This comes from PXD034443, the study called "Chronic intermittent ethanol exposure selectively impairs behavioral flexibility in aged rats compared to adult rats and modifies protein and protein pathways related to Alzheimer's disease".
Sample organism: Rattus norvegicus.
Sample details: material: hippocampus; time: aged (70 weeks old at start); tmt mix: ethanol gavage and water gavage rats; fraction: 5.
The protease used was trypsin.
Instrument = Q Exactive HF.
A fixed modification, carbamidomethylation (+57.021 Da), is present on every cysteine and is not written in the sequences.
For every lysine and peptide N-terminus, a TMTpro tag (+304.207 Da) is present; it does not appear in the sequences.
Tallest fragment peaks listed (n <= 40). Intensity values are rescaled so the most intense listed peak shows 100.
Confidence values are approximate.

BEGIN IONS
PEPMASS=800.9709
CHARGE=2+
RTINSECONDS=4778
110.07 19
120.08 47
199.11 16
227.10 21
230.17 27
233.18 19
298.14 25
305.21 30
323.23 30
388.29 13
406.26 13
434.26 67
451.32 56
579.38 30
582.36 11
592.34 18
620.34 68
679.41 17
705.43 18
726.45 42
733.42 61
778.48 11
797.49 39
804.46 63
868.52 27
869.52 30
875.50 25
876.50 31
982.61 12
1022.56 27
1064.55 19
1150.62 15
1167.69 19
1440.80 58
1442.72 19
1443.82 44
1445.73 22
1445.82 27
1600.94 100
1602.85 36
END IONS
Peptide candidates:
1) EWIAAFQK - 99%
PTMs: only the fixed ones
Backbone bonds with an ion: 7 of 7
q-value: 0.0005
Measured neutral mass: 1599.927 Da
Peak identities: 120.08 [Imm-F] | 305.21 [whole tag] | 406.26 [a1] | 434.26 [b1] | 451.32 [y1] | 579.38 [y2] | 592.34 [a2] | 620.34 [b2] | 705.43 [a3] | 726.45 [y3] | 733.42 [b3] | 797.49 [y4] | 804.46 [b4] | 868.52 [y5] | 875.50 [b5] | 1022.56 [b6] | 1150.62 [b7] | 1167.69 [y7] | 1600.94 [prec]